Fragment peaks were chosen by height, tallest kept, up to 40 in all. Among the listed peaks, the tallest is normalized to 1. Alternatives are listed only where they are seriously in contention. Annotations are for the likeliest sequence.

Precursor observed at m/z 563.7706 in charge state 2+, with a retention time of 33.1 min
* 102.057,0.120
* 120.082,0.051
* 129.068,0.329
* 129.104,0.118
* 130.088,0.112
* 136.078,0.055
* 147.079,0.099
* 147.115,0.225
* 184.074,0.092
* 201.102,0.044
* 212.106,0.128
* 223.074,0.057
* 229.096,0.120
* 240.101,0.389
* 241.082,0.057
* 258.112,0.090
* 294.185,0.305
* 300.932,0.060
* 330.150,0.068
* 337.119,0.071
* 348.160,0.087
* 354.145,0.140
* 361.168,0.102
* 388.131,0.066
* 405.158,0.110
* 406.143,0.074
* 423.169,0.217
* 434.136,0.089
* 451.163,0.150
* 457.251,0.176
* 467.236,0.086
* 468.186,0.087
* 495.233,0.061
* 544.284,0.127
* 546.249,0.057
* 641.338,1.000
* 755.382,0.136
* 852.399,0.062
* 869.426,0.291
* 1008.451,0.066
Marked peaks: 641.338 -> y5, 240.101 -> b2-H2O, 294.185 -> y2, 869.426 -> y7, 147.115 -> y1, 457.251 -> y3, 354.145 -> b3-H2O, 755.382 -> y6, 212.106 -> internal NP, 544.284 -> y4, 229.096 -> internal NN, 102.057 -> a1, 129.104 -> y1-H2O, 130.088 -> y1-NH3, 258.112 -> b2, 468.186 -> b4-H2O, 348.160 -> internal PSY, 330.150 -> internal PSY-H2O, 852.399 -> y7-NH3, 495.233 -> internal PSYF, 241.082 -> b2-NH3, 136.078 -> imm Y, 120.082 -> imm F, 201.102 -> internal NN-CO
Top candidate: EQNNPSYFK
Est. probability: 0.99
Chemical formula: C50H71N13O17 | Monoisotopic mass: 1125.5091 Da | Precursor error: +15.6 ppm | From protein: Ribonucleoside-diphosphate reductase (nrdE, A0AAW9JVT6) | Position in protein: 9-17

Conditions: Conditions of this sample: material: bacterial cells; medium: meat simulation medium; time: exponential growth phase. Protease for the digest: trypsin. Run on Q Exactive HF-X, fragmented with HCD.